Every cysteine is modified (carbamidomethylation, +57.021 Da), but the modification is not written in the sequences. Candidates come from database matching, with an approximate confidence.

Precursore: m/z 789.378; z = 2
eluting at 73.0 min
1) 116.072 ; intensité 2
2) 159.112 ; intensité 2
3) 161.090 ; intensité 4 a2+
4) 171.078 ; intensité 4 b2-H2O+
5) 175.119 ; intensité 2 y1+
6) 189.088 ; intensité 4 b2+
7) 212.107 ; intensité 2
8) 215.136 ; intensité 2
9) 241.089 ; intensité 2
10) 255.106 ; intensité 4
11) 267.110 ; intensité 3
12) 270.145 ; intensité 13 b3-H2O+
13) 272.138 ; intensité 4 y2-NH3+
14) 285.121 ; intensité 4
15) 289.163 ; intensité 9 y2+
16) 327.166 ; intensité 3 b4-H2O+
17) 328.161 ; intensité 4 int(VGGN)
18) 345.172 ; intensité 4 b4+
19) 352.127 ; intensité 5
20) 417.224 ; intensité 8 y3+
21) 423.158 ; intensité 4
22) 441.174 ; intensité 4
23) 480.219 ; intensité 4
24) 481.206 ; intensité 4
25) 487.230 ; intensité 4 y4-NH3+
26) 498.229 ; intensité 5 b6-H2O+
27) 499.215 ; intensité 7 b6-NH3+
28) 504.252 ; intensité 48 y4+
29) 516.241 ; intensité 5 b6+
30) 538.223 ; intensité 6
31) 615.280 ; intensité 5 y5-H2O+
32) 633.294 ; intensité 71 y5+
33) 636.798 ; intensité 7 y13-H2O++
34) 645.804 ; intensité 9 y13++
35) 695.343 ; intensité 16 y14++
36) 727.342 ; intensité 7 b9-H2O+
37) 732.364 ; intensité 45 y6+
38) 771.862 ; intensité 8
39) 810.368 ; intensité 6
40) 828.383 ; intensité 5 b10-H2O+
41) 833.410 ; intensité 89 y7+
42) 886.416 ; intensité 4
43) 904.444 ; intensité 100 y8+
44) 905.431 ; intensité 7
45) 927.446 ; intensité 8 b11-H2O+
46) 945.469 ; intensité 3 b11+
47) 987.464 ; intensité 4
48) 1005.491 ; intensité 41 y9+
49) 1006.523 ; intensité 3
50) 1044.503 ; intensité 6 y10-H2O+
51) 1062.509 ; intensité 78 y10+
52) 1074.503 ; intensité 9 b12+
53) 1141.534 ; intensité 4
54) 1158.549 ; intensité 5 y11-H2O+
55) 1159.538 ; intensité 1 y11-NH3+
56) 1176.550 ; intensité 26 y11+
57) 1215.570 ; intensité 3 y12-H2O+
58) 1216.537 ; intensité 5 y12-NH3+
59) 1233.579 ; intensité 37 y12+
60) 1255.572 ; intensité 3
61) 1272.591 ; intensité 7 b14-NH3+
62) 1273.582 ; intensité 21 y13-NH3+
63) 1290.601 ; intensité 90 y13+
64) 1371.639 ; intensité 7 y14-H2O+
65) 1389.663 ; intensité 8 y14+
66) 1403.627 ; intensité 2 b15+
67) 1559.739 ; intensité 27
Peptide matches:
1. TSVGGNGTATVESQNR	almost certain, 99%
Modifications: none; Formula: C61H104N22O27; Calculated monoisotopic mass: 1576.7441 Da; Share of listed intensity explained: 88%; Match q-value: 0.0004; Observed mass: 1576.741 Da

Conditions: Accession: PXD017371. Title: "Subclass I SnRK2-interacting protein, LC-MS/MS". Derived from Arabidopsis thaliana. Proteins were cut into peptides with trypsin. Acquired on TripleTOF 5600.